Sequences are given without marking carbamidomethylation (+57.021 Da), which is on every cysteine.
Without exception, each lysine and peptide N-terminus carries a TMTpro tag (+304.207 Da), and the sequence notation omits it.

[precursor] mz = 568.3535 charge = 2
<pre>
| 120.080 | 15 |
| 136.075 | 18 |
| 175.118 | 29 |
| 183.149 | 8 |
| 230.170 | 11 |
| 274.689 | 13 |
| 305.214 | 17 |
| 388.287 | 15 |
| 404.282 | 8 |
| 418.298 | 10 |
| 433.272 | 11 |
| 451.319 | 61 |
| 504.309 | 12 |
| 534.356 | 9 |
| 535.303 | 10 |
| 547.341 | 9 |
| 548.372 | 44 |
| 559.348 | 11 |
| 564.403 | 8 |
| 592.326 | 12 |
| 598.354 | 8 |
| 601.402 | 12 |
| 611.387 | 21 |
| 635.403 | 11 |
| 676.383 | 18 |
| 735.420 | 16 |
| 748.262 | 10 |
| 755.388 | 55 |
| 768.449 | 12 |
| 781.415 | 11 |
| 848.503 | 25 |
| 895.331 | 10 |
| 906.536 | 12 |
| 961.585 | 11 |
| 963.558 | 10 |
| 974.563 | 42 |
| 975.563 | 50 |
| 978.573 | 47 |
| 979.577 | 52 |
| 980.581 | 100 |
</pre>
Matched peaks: 175.118 (y1), 601.402 (y5), 535.303 (b2), 735.420 (b4), 848.503 (b5), 961.585 (b6), 559.348 (p-H2O^2+), 305.214 (whole tag)
Top candidate: ETSLLLR, probability 30%; else TELSLLR, probability 30%
Precursor neutral mass: 1134.692 Da

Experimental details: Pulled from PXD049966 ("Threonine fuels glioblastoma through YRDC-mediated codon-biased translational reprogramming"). Species sampled: Homo sapiens. Proteins were cut into peptides with trypsin. The mass spectrometer used was Orbitrap Fusion Lumos, with HCD as the fragmentation method.